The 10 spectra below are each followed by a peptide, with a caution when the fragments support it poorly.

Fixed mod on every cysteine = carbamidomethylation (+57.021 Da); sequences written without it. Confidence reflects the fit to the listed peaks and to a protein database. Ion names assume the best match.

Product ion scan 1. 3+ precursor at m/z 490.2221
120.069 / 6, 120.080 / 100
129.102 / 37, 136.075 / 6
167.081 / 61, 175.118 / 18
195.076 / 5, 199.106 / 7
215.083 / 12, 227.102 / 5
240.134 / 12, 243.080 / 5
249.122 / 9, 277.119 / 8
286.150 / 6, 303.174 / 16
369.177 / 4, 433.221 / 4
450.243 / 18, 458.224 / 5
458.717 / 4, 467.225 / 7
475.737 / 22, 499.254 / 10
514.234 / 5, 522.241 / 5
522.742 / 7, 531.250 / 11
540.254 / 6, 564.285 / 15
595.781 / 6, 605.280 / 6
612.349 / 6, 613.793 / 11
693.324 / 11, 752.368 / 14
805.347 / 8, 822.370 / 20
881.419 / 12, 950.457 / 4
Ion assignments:
y(1) +R 175.118
y(2) +Q 303.174
y(3) +F 450.243
y(4) +N 564.285
y(5) +E 693.324
y(6) +E 822.370
y(7) +K 950.457
y(7)^2 475.737
y(8)^2 +E 540.254
y(9)^2 +F 613.793
b(2) +(pyro)-EM 243.080
y(2)-17 286.150
y(3)-17 433.221
y(6)-17 805.347
y(7)-17^2 467.225
y(8)-18^2 531.250
y(9)-17^2 605.280
a(2) 215.083
int. FE-28 249.122
int. FE 277.119
F immonium 120.080
Sequence: (pyro)-EMFEKEENFQR 0.70

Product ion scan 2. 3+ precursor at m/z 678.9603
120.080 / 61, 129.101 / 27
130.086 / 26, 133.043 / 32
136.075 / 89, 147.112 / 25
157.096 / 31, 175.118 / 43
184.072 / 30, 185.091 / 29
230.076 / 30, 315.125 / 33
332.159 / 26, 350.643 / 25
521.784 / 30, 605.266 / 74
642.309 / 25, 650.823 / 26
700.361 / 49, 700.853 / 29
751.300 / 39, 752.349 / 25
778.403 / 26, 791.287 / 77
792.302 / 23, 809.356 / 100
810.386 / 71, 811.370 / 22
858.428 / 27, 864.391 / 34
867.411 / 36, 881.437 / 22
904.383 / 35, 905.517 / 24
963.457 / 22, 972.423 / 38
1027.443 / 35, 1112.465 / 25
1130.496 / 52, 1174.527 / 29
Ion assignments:
y(1) +K 147.112
y(6) 605.266
y(7) +F 752.349
y(8) +G 809.356
y(9) +Y 972.423
y(11) +GT 1130.496
b(6) 791.287
b(7) +I 904.383
y(1)-18 129.101
y(1)-17 130.086
y(11)-18 1112.465
int. PS-28 157.096
int. PS 185.091
F immonium 120.080
C(cam) immonium 133.043
Y immonium 136.075
Sequence: RCDQCAIGTYGFGPSGCK selected as M+1 0.90
Molecular formula: C83H128N26O28S3 | Calculated mass: 2032.8554 Da | Share of listed intensity explained: 50% | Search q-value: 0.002 | Protein: Laminin subunit beta-1 (lam-1, O44565)

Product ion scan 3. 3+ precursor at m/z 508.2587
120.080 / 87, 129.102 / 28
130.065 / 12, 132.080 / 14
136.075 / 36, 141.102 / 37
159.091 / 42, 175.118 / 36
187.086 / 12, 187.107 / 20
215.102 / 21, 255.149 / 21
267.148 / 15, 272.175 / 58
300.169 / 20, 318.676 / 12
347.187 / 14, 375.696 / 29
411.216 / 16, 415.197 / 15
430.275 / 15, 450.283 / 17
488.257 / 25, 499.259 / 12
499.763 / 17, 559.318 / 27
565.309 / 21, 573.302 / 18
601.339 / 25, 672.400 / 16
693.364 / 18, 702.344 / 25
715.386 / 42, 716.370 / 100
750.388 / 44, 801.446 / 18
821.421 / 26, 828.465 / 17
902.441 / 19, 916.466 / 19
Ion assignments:
y(1) +R 175.118
y(3) +FK 450.283
y(4) +D 565.309
y(5)^2 +A 318.676
y(6) +G 693.364
y(6)^2 347.187
y(7) +G 750.388
y(7)^2 375.696
y(8) +A 821.421
y(8)^2 411.216
b(6) 573.302
b(7) +E 702.344
F immonium 120.080
Sequence: ALT(-h2o)SAFEAGGADFKR 0.45; or ALTS(-h2o)AFEAGGADFKR 0.30; or ALTSAFE(-h2o)AGGADFKR 0.15

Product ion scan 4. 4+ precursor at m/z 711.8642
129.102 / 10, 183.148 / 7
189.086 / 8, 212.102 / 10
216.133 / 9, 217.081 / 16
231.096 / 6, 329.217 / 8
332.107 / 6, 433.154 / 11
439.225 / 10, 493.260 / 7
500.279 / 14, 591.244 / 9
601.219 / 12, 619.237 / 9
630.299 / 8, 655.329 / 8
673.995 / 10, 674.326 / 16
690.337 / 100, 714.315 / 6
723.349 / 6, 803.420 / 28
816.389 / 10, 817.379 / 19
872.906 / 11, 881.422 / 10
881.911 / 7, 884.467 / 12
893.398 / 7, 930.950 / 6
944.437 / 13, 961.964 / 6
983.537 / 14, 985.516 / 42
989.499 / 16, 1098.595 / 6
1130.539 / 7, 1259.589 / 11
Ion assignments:
y(7) 816.389
y(8) +Q 944.437
y(10) +SV 1130.539
y(11) +E 1259.589
y(11)^2 630.299
y(13)^2 +SV 723.349
y(15)^2 +ST 817.379
y(16)^2 +Q 881.422
y(17)^2 +V 930.950
b(2) +SK 216.133
b(3) +I 329.217
b(8) 884.467
b(9) +V 983.537
y(1)-18 129.102
y(16)-17^2 872.906
int. PIESEV 655.329
Sequence: SKIPIESEVVQSTSVESVQSTSQHEK selected as M+1 0.90
Molecular formula: C119H199N33O47 | Calculated mass: 2842.4196 Da | Share of listed intensity explained: 30% | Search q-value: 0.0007 | Protein: HoloCentric chromosome binding Protein (hcp-2, Q22257)

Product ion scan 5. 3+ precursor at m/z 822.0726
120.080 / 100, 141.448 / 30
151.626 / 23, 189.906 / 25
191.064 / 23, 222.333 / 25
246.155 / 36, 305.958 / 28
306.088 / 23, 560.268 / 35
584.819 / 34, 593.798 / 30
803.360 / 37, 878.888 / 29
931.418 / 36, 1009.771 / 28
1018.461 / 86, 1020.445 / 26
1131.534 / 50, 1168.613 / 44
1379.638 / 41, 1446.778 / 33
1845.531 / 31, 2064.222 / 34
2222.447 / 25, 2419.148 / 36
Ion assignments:
y(2) +AR 246.155
y(5) +AQD 560.268
y(7) +QD 803.360
y(8) +Q 931.418
y(9) +S 1018.461
y(10) +L 1131.534
y(12) +TF 1379.638
b(12)^2 593.798
b(14) +FL 1446.778
b(12)-18 1168.613
F immonium 120.080
Sequence: N(deam)GKPTSPVGFVTFLSQQDAQDAR 0.90
Molecular formula: C107H166N30O37 | Calculated mass: 2463.2030 Da | Share of listed intensity explained: 56% | Protein: Mec-8 protein (mec-8, G5ECJ4)

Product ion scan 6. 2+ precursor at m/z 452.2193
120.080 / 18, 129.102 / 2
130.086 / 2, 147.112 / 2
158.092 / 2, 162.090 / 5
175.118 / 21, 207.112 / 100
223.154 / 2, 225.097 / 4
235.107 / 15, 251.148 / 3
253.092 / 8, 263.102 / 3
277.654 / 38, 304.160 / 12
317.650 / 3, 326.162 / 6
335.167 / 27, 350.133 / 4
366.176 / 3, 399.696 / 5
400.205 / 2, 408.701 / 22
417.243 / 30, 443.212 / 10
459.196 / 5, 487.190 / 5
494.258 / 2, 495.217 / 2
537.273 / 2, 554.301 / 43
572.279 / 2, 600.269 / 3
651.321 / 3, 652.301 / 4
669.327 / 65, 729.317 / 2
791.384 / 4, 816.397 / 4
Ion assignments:
y(1) +R 175.118
y(2) +E 304.160
y(3) +L 417.243
y(4) +H 554.301
y(4)^2 277.654
y(5) +D 669.327
y(5)^2 335.167
y(6) +F 816.397
y(6)^2 408.701
b(2) +SF 235.107
b(3) +D 350.133
b(4) +H 487.190
b(5) +L 600.269
b(6) +E 729.317
y(1)-17 158.092
y(4)-17 537.273
y(5)-18 651.321
y(5)-17 652.301
y(5)-18^2 326.162
y(6)-18^2 399.696
a(2) 207.112
a(4) 459.196
a(5) 572.279
parent-18^2 443.212
int. HL-28 223.154
int. DH-28 225.097
int. HL 251.148
int. DH 253.092
int. FD 263.102
int. DHL 366.176
int. DHLE 495.217
F immonium 120.080
Sequence: SFDHLER 0.99
Molecular formula: C39H58N12O13 | Calculated mass: 902.4246 Da | Share of listed intensity explained: 95% | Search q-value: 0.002 | Protein: COP9/Signalosome and eIF3 complex-shared subunit 1 (cif-1, Q94261) | Termini: one end was not made by the enzyme

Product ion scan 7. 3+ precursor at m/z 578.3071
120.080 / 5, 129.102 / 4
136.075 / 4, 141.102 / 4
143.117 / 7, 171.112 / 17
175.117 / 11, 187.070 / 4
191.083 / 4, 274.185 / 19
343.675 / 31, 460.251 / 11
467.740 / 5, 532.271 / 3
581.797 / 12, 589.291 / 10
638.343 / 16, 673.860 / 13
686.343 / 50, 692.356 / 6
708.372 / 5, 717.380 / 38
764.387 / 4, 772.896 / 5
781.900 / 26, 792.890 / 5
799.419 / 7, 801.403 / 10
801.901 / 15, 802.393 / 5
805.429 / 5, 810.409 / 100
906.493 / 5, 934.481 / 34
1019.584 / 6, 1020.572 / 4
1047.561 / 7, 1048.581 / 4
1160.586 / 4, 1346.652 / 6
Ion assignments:
y(1) +R 175.117
y(2) +V 274.185
y(4) +GE 460.251
y(5) +E 589.291
y(6) +P 686.343
y(6)^2 343.675
y(7) +L 799.419
y(9)^2 +IE(na) 532.271
y(10)^2 +V 581.797
y(11)^2 +I 638.343
y(12)^2 +A 673.860
y(13)^2 +S 717.380
y(14)^2 +E 781.900
y(15)^2 +G 810.409
b(2) +LG 171.112
b(9) 934.481
b(10) +L 1047.561
y(13)-18^2 708.372
y(14)-18^2 772.896
y(15)-18^2 801.403
y(15)-17^2 801.901
a(2) 143.117
int. GE 187.070
Sequence: LGESAIVIELPEGEVR and a sodium ion in place of a proton (+21.982 Da), position not fixed by the fragments 0.90
Protein: Vitellogenin-2 (vit-2, P05690)

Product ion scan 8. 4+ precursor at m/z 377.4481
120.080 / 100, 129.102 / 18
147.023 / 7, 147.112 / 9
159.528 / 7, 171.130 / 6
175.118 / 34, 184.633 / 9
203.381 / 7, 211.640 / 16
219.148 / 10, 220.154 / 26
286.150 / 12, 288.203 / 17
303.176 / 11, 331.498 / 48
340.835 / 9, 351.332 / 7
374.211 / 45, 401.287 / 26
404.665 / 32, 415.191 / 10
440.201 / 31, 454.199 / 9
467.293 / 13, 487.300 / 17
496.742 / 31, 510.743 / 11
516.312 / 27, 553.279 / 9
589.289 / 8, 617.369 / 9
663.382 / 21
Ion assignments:
y(1) +R 175.118
y(2) +Q 303.176
y(3) +A 374.211
y(4) +I 487.300
b(2) +RE 286.150
b(6)^2 404.665
b(7)^2 +V 454.199
b(8)^2 +I 510.743
Sequence: REELQNVIIAQR plus a calcium ion in place of two protons (+37.947 Da), site not determined 0.90
Protein: Large ribosomal subunit protein eL36 (rpl-36, P49181)

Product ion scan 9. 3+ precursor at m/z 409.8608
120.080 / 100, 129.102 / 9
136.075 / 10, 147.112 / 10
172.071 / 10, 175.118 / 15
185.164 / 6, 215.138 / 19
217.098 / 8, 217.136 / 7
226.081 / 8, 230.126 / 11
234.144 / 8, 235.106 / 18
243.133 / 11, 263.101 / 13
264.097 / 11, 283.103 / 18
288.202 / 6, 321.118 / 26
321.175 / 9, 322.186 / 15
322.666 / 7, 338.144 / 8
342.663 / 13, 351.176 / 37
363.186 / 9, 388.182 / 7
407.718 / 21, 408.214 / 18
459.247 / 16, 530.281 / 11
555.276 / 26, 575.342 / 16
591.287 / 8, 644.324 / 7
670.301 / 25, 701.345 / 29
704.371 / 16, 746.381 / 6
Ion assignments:
y(1) +R 175.118
y(2) +F 322.186
y(3) +H 459.247
y(3)^2 230.126
y(4) +A 530.281
y(5) +N 644.324
y(5)^2 322.666
y(6) +G 701.345
y(6)^2 351.176
y(7)^2 +L 407.718
b(2) +GN 172.071
b(3) +Q(-nh3) 283.103
y(6)-17^2 342.663
int. NQ(-nh3) 226.081
F immonium 120.080
Sequence: GNQ(-nh3)MLGNAHFR 0.65; or GN(-nh3)QMLGNAHFR 0.10

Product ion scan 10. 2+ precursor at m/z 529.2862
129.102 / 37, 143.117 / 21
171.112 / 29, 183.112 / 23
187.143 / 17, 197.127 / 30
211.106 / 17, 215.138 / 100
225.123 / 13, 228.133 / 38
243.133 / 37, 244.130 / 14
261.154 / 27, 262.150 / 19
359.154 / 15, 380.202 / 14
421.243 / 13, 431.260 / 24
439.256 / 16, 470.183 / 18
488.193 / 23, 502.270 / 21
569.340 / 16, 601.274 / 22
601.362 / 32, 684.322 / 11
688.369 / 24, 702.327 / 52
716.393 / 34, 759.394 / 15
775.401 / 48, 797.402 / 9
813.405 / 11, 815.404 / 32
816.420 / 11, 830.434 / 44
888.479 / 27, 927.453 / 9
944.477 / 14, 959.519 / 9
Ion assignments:
y(3) +GGK 261.154
y(5) +GI 431.260
y(7) +GL 601.362
y(8) +N(deam) 716.393
y(9) +N 830.434
y(10) +N 944.477
b(2) +LN 228.133
b(7) 684.322
b(8) +I 797.402
y(1)-18 129.102
y(3)-17 244.130
y(9)-17 813.405
y(10)-17 927.453
b(2)-17 211.106
Sequence: LNNN(deam)GLGIGGK 0.99
Molecular formula: C44H76N14O16 | Calculated mass: 1056.5564 Da | Share of listed intensity explained: 32% | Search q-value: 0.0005 | Protein: Ran GTPase-activating protein 2 (ran-2, P34342)

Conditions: The specimen is from Caenorhabditis elegans. Recorded for this sample: material: embryos; treatment: heat stress (26 °C); extract: GFP-Trap immunoprecipitation. Peptides were produced with trypsin as the protease. The fragmentation method was HCD, and the measurements were made on Orbitrap Exploris 480.